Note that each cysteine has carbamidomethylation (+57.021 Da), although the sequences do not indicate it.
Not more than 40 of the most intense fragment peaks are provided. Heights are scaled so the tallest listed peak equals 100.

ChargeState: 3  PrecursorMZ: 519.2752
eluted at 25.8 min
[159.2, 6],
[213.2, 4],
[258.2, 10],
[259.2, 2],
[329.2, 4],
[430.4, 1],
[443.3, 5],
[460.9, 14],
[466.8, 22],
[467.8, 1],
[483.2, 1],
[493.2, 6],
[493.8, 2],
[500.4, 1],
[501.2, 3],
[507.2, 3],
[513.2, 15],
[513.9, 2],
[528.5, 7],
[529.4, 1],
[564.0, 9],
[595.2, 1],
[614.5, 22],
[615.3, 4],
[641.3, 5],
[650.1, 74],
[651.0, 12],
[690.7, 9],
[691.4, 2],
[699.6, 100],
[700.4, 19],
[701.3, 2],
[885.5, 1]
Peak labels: 159.2 [b2] | 258.2 [b3] | 329.2 [b4] | 443.3 [y7²⁺] | 460.9 [y13-H2O³⁺] | 466.8 [y13³⁺] | 501.2 [b6] | 528.5 [y9²⁺] | 564.0 [y10²⁺] | 614.5 [y11²⁺] | 650.1 [y12²⁺] | 690.7 [y13-H2O²⁺] | 699.6 [y13²⁺] | 885.5 [y7]
Putative IDs:
* SAVATAGLPEEVHFK (0.90)
Monoisotopic mass: 1554.8042 Da
Share of listed intensity explained: 77%
Backbone bonds with an ion: 6 of 14
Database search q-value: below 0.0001
Order not fixed by the main ion series: S1-A2, G7-L8, P9-K15

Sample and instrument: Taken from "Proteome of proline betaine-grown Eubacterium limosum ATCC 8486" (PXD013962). This one is from Eubacterium limosum. Sample details: strain: ATCC 8486; material: cells; medium: defined medium with 50 mM proline betaine; treatment: growth substrate proline betaine. Proteolytic enzyme: trypsin. Instrument for these spectra: Orbitrap Fusion. Expect fragment mass errors of up to 0.5 m/z.